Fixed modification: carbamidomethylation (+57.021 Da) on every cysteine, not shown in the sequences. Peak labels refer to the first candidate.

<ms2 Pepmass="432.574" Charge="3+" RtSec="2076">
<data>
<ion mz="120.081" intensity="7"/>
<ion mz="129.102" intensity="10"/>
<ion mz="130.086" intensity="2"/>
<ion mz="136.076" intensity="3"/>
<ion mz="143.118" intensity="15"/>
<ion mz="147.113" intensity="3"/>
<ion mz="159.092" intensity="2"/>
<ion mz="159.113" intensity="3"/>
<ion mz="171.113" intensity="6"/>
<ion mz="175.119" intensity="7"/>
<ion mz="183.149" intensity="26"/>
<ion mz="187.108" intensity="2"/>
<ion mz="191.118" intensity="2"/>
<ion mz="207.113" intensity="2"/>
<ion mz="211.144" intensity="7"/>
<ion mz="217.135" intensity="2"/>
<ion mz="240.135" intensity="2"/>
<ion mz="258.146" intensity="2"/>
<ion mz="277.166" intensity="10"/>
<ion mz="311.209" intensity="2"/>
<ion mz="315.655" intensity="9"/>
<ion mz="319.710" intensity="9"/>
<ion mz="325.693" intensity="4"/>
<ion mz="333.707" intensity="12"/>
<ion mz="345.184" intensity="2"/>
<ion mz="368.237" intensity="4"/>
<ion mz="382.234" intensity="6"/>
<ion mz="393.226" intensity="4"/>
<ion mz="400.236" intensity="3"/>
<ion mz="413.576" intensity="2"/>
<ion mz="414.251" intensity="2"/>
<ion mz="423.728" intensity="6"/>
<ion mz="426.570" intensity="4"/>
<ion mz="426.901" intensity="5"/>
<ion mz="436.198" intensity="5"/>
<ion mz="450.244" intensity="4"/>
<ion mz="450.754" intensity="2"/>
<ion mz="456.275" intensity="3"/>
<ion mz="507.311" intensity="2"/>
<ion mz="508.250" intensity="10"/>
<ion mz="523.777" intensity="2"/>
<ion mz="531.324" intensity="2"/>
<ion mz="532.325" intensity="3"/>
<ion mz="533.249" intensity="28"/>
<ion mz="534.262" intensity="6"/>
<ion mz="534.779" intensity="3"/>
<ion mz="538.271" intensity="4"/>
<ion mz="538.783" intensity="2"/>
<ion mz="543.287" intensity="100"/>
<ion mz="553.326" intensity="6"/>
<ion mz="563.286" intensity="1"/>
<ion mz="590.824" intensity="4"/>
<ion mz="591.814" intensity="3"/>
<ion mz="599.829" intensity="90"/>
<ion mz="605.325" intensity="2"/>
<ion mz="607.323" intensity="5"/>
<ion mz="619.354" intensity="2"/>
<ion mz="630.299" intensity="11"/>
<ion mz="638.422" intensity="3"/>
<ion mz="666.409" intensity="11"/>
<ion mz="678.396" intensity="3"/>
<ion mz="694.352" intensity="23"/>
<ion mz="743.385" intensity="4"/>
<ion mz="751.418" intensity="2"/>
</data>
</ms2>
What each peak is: y1 +R 175.119, y3 +TC 436.198, y4 +P 533.249, y5 +P 630.299, y5^2 315.655, y6 +L 743.385, y7^2 +R 450.244, y8^2 +W 543.287, y9^2 +L 599.829, b2 +PL 211.144, b4 +WR 553.326, b4^2 277.166, b5 +L 666.409, b5^2 333.707, b6^2 +P 382.234, y8-17^2 534.779, y9-18^2 590.824, a2 183.149, precursor-18^3 426.570, precursor-17^3 426.901, internal-LWR 456.275, immonium W 159.092
Match: PLWRLPPTCR [99%]
Modified residues: only the fixed ones | Cleavages seen: 8 of 9 | Order taken from the database: T8-C9

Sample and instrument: Recorded for this sample: run type: standard. Ion dissociation was performed by HCD. The peptides are synthetic standards.